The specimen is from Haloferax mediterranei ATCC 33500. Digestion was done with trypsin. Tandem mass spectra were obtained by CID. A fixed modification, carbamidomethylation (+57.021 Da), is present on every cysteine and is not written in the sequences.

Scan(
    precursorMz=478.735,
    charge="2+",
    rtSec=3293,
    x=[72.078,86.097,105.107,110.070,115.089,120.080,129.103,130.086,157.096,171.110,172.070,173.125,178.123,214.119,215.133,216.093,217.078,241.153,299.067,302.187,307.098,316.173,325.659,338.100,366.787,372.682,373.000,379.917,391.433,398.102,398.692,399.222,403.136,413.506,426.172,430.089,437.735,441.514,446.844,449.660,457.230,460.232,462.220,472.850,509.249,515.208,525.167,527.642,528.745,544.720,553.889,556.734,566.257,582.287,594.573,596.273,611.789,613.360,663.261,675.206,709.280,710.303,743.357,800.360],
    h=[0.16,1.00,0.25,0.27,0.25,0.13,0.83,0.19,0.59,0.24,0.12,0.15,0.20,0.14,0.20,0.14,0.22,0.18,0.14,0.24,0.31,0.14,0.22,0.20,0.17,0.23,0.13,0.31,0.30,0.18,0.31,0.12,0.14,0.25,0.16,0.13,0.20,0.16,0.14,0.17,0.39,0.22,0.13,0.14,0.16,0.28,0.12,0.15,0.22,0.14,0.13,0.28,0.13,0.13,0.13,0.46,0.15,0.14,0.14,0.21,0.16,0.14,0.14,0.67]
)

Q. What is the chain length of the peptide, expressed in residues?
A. A total of 8 residues.

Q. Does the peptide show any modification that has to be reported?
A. Yes. What should be reported: carbamylation on the N-terminus.

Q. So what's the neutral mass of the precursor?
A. Computed: 955.455 Da. Method: (m/z − 1.00728) × 2.

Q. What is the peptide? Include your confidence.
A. [Carbamyl]-LGFSNYGR
Probability: 0.85
Other possibilities: something unlisted (0.15)

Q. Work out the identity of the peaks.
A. 86.097 imm L/I, 129.103 a1, 800.360 y7, 157.096 b1, 596.273 y5, 509.249 y4, 743.357 y6, 214.119 b2, 120.080 imm F

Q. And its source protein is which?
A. Serine protease (HFX_6076, I3RAE3), residues 376 to 383 (not unique: other genes encoding it, 1).

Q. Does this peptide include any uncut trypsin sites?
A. No, none.